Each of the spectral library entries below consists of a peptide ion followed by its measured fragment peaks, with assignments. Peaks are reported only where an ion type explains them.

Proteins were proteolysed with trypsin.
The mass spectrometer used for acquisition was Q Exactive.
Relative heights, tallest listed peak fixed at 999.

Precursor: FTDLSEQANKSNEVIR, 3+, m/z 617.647
175.119	999	y1+
221.128	380	a2+
231.114	161	b2-H2O+
630.359	196	y5+
717.389	941	y6+
845.492	183	y7+
959.531	568	y8+
1030.561	627	y9+
1141.596	210	y10-NH3+
1158.606	334	y10+
1374.695	291	y12+
1487.775	223	y13+
1602.803	325	y14+
Posterior probability: 99%

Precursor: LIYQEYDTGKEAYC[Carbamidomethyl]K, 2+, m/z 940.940
199.180	999	a2+
227.175	617	b2+
230.112	68	int(QE-CO)
258.109	82	int(QE)
292.129	747	int(YQ)
307.143	618	y2+
421.171	393	int(YQE)
470.208	189	y3+
541.240	375	y4+
670.284	175	y5+
827.854	135	y13++
855.402	240	y7+
956.458	597	y8+
Posterior probability: 99%

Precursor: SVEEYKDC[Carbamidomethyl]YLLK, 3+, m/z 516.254
159.113	999	a2+
187.107	113	b2+
231.097	77	int(EE-CO)
241.081	65	int(EE-H2O)
244.129	32	int(KD)
259.092	80	int(EE)
260.197	125	y2+
276.065	78	int(DC[Carbamidomethyl])
292.166	60	int(YK)
324.101	35	int(C[Carbamidomethyl]Y)
373.281	46	y3+
437.182	73	int(C[Carbamidomethyl]YL)
439.129	199	int(DC[Carbamidomethyl]Y)
536.344	44	y4+
552.213	76	int(DC[Carbamidomethyl]YL)
567.221	27	int(YKDC[Carbamidomethyl])
696.375	53	y5+
793.395	48	y6-H2O+
811.400	154	y6+
939.492	127	y7+
Posterior probability: 99%

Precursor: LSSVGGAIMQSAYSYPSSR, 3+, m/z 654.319
157.097	39	int(VG)
173.128	84	a2+
175.119	108	y1+
183.113	77	b2-H2O+
185.092	47	int(PS)
242.149	52	int(GAI)
245.127	53	y2-NH3+
262.150	43	y2+
270.145	141	b3-H2O+
349.183	82	y3+
428.225	57	y4-H2O+
429.210	304	y4-NH3+
446.235	771	y4+
609.298	359	y5+
696.330	829	y6+
859.393	999	y7+
930.433	266	y8+
1017.459	507	y9+
1127.504	53	y10-H2O+
1145.522	89	y10+
Posterior probability: 98%

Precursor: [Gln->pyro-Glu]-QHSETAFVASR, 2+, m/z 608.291
175.118	394	y1+
221.103	625	a2+
249.098	870	b2+
308.135	55	a3+
318.119	57	b3-H2O+
333.188	201	y3+
336.129	344	b3+
432.256	273	y4+
447.163	101	b4-H2O+
548.207	137	b5-H2O+
579.323	290	y5+
650.359	311	y6+
751.407	709	y7+
880.456	424	y8+
967.490	999	y9+
Posterior probability: 99%